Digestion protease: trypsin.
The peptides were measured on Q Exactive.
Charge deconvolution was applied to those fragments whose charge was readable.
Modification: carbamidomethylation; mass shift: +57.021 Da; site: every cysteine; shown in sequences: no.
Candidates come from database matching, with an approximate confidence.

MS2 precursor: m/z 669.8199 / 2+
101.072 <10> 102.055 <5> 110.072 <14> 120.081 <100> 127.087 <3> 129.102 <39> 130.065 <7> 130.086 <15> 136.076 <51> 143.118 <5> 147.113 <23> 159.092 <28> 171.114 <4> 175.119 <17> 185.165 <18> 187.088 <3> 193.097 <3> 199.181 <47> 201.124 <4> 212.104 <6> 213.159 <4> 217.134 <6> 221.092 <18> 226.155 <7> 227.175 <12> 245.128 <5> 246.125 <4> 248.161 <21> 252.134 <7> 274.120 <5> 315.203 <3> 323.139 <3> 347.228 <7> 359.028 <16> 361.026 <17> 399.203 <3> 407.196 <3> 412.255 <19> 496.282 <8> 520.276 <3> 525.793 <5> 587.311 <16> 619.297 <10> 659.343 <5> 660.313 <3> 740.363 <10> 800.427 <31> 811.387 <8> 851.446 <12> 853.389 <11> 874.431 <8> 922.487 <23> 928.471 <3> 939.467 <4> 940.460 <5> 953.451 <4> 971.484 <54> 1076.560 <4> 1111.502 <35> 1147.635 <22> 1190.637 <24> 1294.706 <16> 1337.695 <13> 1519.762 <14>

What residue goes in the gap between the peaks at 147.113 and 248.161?
The distance between the peaks is 101.048, which fits the residue mass of threonine (T), 101.048.

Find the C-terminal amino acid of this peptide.
Lysine, symbol K.

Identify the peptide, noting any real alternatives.
YGFPNTYTFTK
ID confidence: near certain, 99%
Alternatives: -

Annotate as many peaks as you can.
120.081 imm F, 129.102 y1-H2O, 130.086 y1-NH3, 136.076 imm Y, 147.113 y1, 193.097 a2, 221.092 b2, 248.161 y2, 496.282 y4, 659.343 y5, 874.431 y7, 971.484 y8